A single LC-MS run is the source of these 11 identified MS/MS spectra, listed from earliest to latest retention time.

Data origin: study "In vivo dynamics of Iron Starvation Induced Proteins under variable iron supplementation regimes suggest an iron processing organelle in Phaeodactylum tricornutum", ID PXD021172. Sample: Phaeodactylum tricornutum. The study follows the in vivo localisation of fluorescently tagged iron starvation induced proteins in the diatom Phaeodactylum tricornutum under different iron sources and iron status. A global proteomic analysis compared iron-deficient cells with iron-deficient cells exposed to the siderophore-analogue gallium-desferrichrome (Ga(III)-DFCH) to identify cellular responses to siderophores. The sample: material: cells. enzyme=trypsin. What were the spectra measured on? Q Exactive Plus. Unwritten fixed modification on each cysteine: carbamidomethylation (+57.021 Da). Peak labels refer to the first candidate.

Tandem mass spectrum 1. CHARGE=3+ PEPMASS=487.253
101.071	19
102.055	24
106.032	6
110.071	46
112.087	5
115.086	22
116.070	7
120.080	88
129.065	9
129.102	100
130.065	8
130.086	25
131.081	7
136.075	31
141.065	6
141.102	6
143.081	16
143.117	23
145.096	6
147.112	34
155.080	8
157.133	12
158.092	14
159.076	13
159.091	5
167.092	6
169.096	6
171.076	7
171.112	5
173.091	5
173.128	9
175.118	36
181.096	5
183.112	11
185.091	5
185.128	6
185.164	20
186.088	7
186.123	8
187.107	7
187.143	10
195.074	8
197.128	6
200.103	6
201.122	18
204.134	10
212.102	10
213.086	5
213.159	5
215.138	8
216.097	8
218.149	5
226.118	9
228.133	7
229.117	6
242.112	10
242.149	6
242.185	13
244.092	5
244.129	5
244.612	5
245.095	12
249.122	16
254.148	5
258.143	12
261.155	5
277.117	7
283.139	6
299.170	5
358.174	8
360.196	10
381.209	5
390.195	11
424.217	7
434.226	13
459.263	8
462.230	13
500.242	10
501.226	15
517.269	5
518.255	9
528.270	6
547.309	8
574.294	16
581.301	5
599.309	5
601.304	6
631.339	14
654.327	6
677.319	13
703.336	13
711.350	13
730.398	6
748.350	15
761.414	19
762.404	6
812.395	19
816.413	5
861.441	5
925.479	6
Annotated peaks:
y1	147.112
y2	261.155
y2 2+	131.081
y4	462.230
y6	677.319
y7	748.350
y8	861.441
b2	143.081
b6	528.270
b7	599.309
y1-H2O	129.102
y1-NH3	130.086
y2-NH3	244.129
y3-NH3	358.174
b3-H2O	212.102
b4-H2O	283.139
b7-H2O	581.301
a2	115.086
immonium Q	101.071
Proposed peptide: AASAVQALASQSNNK - 0.99
Monoisotopic mass: 1458.7427 Da

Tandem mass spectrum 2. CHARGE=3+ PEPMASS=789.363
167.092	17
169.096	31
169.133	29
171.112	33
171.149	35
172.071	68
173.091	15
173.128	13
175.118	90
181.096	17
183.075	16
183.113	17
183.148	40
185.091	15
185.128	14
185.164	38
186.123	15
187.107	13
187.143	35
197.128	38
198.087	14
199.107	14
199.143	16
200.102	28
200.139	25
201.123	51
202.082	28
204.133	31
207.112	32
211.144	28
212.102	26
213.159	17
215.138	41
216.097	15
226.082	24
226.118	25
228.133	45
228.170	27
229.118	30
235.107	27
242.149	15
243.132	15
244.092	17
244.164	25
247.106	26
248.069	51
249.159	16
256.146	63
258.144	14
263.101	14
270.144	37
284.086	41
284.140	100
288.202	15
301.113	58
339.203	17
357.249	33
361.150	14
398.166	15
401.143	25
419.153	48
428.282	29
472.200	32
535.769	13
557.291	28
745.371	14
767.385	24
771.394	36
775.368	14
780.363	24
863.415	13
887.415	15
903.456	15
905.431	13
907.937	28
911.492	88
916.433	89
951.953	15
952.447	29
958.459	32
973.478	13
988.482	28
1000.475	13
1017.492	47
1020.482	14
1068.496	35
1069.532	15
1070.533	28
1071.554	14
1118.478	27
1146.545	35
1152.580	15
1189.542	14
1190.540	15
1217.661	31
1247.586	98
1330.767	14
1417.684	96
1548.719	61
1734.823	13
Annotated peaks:
y7	903.456
y8	1017.492
y9	1146.545
y10	1247.586
y12	1417.684
y13	1548.719
y14	1734.823
y15 2+	916.433
y16 2+	951.953
b2	172.071
b3	301.113
y3-NH3 2+	200.139
y6-NH3	771.394
y8-NH3	1000.475
b3-NH3	284.086
PWMG internal	472.200
y16 2+ iso1	952.447
Proposed peptide: GNEYAPWMGITENDENEIRK - 0.99
Monoisotopic mass: 2365.0645 Da

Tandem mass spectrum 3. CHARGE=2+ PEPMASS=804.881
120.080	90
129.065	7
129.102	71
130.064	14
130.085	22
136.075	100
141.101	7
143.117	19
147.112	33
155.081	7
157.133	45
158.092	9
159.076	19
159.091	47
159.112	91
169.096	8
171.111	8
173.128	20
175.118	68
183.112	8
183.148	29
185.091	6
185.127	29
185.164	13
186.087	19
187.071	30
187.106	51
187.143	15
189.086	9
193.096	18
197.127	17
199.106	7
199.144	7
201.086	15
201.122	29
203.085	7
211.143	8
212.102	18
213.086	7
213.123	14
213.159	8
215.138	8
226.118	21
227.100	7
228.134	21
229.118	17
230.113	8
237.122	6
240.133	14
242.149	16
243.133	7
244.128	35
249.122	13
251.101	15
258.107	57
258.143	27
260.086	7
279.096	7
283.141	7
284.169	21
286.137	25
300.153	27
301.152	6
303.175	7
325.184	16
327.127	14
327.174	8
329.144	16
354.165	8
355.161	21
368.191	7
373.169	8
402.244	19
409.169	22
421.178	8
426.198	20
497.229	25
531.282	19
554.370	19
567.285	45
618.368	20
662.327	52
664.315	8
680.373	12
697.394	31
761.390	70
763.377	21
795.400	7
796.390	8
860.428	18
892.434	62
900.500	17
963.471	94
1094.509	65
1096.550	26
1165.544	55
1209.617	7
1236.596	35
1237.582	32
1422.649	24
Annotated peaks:
y1	175.118
y2	303.175
y3	402.244
y4	531.282
y5	662.327
y6	761.390
y7	892.434
y8	963.471
y9	1094.509
y10	1165.544
y13	1422.649
b2	187.106
b3	244.128
b4	373.169
y1-NH3	158.092
b2-H2O	169.096
b3-H2O	226.118
b4-H2O	355.161
b5-H2O	426.198
b6-H2O	497.229
a2	159.112
GEA internal	258.107
VGE internal	286.137
GEAA internal	329.144
Proposed peptide: SVGEAAMAMVMEVQR - 0.99
Monoisotopic mass: 1607.7470 Da

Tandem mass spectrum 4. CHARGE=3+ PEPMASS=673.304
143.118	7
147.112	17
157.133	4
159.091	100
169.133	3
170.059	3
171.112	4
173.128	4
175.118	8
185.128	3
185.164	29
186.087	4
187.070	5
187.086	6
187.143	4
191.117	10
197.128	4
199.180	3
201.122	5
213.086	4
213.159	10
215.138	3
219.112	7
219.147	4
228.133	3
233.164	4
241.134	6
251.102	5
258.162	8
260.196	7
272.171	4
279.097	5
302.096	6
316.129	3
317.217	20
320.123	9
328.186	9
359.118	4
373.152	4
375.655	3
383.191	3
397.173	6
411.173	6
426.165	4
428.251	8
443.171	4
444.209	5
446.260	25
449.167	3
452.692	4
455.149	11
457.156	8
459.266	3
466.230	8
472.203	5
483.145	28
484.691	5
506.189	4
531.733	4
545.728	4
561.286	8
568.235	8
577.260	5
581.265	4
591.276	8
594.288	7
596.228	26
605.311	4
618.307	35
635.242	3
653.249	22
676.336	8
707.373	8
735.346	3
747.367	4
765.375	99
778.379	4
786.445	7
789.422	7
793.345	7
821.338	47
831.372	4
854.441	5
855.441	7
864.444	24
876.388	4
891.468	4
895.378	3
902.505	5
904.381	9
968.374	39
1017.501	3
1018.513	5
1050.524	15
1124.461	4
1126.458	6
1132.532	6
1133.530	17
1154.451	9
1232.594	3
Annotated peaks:
y1	147.112
y2	260.196
y3	317.217
y4	446.260
y5	561.286
y6	618.307
y7	765.375
y7 2+	383.191
y8	864.444
y9	1050.524
b4	483.145
b5	596.228
b6	653.249
b7 2+	375.655
b8	821.338
b8 2+	411.173
b9	968.374
b9 2+	484.691
b10	1154.451
y4-H2O	428.251
y7-H2O	747.367
b6-H2O	635.242
b9-CH4SO	904.381
a4	455.149
a5	568.235
a8	793.345
a10	1126.458
IG-CO internal	143.118
IG internal	171.112
EG internal	187.070
GDE internal	302.096
PAM(+15.99) internal	316.129
FGD internal	320.123
GDEG internal	359.118
GPAM(+15.99) internal	373.152
FGDE internal	449.167
immonium W	159.091
Proposed peptide: DDDHIGPAM(+15.99)WVFGDEGLK - 0.99
Monoisotopic mass: 2016.8887 Da

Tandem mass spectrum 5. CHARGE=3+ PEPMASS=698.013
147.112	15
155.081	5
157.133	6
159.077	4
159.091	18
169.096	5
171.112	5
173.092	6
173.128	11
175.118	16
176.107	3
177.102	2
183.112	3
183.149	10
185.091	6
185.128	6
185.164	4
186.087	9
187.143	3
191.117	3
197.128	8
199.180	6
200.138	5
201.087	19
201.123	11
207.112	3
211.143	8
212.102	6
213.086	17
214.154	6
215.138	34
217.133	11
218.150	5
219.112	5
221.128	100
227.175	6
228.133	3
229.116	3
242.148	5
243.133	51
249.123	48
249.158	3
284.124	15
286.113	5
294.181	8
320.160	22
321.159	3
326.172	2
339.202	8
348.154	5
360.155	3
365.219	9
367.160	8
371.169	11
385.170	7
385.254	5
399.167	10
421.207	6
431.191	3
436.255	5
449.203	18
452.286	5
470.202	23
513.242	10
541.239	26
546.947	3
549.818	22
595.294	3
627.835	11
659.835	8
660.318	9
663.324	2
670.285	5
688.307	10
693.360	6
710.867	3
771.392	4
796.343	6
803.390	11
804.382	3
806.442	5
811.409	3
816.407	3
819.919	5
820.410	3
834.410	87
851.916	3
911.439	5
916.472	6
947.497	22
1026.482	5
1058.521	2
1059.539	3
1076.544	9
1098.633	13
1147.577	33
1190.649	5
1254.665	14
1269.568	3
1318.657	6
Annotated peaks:
y1	147.112
y2	218.150
y6	796.343
y11	1318.657
y11 2+	659.835
y14 2+	803.390
y15 2+	851.916
y17 3+	660.318
b2	243.133
y2-H2O	200.138
y2-NH3	201.123
y3-NH3	348.154
y8-CH4SO	916.472
y11-CH4SO	1254.665
y11-CH4SO 2+	627.835
y14-CH4SO 2+	771.392
y15-CH4SO 2+	819.919
a2	215.138
Proposed peptide: IEFPDATPLQIAHM(+15.99)FM(+15.99)AK - 0.90
Monoisotopic mass: 2091.0169 Da

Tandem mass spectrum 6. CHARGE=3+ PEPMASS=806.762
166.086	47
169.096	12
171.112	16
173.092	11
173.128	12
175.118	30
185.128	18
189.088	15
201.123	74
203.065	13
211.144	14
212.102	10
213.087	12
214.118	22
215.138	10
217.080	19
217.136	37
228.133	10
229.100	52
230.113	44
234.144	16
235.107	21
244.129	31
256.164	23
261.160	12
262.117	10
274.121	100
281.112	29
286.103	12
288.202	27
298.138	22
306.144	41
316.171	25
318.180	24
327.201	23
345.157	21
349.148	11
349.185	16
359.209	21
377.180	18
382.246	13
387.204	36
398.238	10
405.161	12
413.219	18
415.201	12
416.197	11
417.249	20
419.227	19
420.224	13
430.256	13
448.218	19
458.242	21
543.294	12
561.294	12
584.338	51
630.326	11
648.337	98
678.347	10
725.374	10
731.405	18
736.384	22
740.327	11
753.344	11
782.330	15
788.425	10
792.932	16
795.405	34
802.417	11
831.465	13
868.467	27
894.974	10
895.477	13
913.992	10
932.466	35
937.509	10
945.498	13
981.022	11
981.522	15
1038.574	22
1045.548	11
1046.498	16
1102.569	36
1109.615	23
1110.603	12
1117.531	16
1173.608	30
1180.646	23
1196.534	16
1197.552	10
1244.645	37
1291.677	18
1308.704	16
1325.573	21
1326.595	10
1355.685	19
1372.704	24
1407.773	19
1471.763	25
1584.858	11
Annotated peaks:
y2	234.144
y6	648.337
y7	795.405
y8	932.466
y9	1045.548
y10	1102.569
y11	1173.608
y12	1244.645
y13	1372.704
y14	1471.763
y14 2+	736.384
y15	1584.858
y15 2+	792.932
y17 2+	894.974
y18 2+	945.498
y19 2+	981.022
b3	274.121
b4	387.204
b5	458.242
b7	630.326
y6-CH4SO	584.338
y7-CH4SO	731.405
y8-CH4SO	868.467
y10-CH4SO	1038.574
y11-CH4SO	1109.615
y12-CH4SO	1180.646
y13-CH4SO	1308.704
y13-NH3	1355.685
y13-NH3 2+	678.347
y14-CH4SO	1407.773
a4	359.209
ATG-H2O internal	212.102
ATG internal	230.113
AAT internal	244.129
LAA internal	256.164
TGF internal	306.144
GFI internal	318.180
ATGF internal	377.180
PGM(+15.99)L internal	415.201
GFIV internal	417.249
TGFI internal	419.227
y17 2+ iso1	895.477
y19 2+ iso1	981.522
Proposed peptide: AAMLAATGFIVQAAGIHFPGM(+15.99)LSK - 0.99
Monoisotopic mass: 2417.2599 Da

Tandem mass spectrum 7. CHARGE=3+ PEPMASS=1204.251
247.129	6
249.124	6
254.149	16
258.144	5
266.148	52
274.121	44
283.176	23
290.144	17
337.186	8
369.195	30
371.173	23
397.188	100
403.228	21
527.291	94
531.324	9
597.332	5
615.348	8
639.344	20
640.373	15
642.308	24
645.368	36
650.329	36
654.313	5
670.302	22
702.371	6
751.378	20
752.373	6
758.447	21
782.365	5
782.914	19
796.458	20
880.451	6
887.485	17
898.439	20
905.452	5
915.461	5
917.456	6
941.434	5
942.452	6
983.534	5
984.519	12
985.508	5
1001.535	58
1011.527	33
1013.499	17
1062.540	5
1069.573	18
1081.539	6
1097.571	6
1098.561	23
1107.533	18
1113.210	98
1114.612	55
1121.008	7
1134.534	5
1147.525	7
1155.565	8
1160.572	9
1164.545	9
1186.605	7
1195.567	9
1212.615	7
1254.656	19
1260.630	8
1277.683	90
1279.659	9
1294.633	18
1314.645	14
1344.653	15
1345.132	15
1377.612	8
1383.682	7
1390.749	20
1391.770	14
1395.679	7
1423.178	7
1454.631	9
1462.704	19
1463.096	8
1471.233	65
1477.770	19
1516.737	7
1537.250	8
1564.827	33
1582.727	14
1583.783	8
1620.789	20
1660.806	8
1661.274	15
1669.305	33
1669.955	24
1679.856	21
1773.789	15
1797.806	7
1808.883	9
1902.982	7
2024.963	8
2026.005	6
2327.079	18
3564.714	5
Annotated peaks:
y2	290.144
y3	403.228
y4	531.324
y5	645.368
y6	758.447
y7	887.485
y8	1001.535
y9	1114.612
y10	1277.683
y10 2+	639.344
y11	1390.749
y12	1477.770
y13	1564.827
y13 2+	782.914
y14	1679.856
y15	1808.883
y17	2024.963
y21	2327.079
y24 2+	1344.653
y27 2+	1471.233
y30 2+	1620.789
y31 2+	1669.305
y31 3+	1113.210
b2	274.121
b3	371.173
b6	670.302
b31 2+	1661.274
y8-H2O	983.534
y8-NH3	984.519
y9-NH3	1097.571
y10-NH3	1260.630
y27-NH3 2+	1462.704
y31-NH3 2+	1660.806
a6	642.308
TF internal	249.124
PGV internal	254.149
GVT internal	258.144
PPA internal	266.148
PPAM internal	397.188
PGVTFL internal	615.348
Proposed peptide: CLPPAMPGVTFLSGGTSEEDSSIYLNEINKIDR - 0.99
Monoisotopic mass: 3609.7331 Da

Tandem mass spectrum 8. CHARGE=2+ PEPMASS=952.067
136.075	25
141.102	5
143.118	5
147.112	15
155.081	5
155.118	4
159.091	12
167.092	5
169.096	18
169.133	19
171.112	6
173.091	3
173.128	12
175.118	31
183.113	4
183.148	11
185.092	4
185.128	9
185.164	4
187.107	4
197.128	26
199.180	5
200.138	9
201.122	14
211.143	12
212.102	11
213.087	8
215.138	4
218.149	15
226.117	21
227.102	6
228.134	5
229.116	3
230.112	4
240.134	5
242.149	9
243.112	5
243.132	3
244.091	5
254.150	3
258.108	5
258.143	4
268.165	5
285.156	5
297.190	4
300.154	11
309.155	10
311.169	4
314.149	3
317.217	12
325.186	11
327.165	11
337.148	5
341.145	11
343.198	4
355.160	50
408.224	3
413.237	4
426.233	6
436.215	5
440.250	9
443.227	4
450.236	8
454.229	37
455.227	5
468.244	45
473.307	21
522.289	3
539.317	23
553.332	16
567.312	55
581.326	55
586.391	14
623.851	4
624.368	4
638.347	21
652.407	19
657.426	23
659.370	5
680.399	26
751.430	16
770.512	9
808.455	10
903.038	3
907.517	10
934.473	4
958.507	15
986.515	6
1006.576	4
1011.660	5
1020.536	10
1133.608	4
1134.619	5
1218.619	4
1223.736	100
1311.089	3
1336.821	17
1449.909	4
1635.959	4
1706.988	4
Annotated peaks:
y1	147.112
y2	218.149
y3	317.217
y5	473.307
y6	586.391
y7	657.426
y8	770.512
y10	1011.660
y12	1223.736
y13	1336.821
y14	1449.909
y16	1635.959
y17	1706.988
b2	197.128
b3	268.165
b4	325.186
b5	454.229
b6	567.312
b7	680.399
b10	1020.536
b11	1133.608
y2-H2O	200.138
y2-NH3	201.122
b5-H2O	436.215
a2	169.133
a4	297.190
a5	426.233
a6	539.317
PAG internal	226.117
ALG internal	242.149
AGE internal	258.108
GEL internal	300.154
PDQ internal	341.145
PAGE internal	355.160
GELL internal	413.237
PAGEL internal	468.244
PAGELL internal	581.326
PDQLIA internal	638.347
b11 iso1	1134.619
Proposed peptide: VPAGELLPDQLIALGVVAK - 0.99
Monoisotopic mass: 1902.1190 Da

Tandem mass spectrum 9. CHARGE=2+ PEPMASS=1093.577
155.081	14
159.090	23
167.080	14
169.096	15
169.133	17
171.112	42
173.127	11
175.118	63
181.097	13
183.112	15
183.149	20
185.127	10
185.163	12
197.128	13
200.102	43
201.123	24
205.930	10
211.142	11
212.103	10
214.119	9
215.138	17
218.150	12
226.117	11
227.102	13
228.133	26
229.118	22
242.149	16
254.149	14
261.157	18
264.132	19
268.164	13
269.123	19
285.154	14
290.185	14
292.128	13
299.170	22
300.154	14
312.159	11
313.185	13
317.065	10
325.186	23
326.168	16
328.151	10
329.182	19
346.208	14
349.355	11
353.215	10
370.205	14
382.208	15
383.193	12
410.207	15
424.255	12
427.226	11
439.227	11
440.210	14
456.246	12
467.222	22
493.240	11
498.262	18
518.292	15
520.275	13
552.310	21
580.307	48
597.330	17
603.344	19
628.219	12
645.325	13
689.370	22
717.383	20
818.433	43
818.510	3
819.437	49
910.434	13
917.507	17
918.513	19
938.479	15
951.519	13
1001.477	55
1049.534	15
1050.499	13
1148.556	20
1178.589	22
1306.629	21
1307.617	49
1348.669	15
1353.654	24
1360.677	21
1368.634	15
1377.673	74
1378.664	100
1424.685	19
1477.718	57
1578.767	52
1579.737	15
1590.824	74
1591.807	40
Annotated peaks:
y2	218.150
y3	346.208
y6	603.344
y7	717.383
y8	818.433
y9	917.507
y12	1306.629
y13	1377.673
b3	200.102
b4	313.185
b5	427.226
b6	498.262
b7	597.330
y2-NH3	201.123
y3-NH3	329.182
b5-NH3	410.207
b7-NH3	580.307
NAV internal	285.154
ALN internal	299.170
VAE internal	300.154
AALN internal	370.205
y9 iso1	918.513
Proposed peptide: GAALNAVLVAEEMVTNGSLQAK - 0.99
Monoisotopic mass: 2185.1413 Da

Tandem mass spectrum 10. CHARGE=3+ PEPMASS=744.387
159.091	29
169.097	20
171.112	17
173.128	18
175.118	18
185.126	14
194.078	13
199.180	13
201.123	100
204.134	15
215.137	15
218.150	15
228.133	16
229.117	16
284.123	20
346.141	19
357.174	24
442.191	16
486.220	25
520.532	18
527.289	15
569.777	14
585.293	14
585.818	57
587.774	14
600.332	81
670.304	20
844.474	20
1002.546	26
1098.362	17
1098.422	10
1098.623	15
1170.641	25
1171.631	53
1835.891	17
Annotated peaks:
y2	218.150
y8	844.474
y10	1002.546
y12	1170.641
y12 2+	585.818
b2	229.117
b3	357.174
b4	486.220
b5	585.293
a2	201.123
PAGTD internal	442.191
Proposed peptide: DLQEVFDTLPAGTDEVVALAK - 0.90
Monoisotopic mass: 2230.1369 Da

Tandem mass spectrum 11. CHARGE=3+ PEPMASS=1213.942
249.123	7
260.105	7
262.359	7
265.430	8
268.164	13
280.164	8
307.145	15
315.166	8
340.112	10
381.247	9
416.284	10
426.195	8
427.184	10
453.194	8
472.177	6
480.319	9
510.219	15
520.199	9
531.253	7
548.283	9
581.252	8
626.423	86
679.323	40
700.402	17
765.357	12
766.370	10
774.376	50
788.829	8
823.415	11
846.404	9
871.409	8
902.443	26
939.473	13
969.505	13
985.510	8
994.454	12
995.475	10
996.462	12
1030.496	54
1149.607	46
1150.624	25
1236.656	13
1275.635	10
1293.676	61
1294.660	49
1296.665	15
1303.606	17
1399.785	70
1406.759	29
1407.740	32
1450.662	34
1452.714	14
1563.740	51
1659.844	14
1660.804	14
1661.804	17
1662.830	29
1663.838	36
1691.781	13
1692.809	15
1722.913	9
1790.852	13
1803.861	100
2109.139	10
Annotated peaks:
y2	307.145
y4	548.283
y5	679.323
y7	939.473
y9	1149.607
y10	1236.656
y11	1293.676
y12	1406.759
b11	1303.606
b12	1450.662
b13	1563.740
b14	1691.781
b14 2+	846.404
b15	1790.852
b23 2+	1294.660
y4-NH3	531.253
y11-H2O	1275.635
VQS internal	315.166
Proposed peptide: FVDNEEDLRNAFIQVQSEVIGSPIFIMQLCK - 0.90
Monoisotopic mass: 3638.8113 Da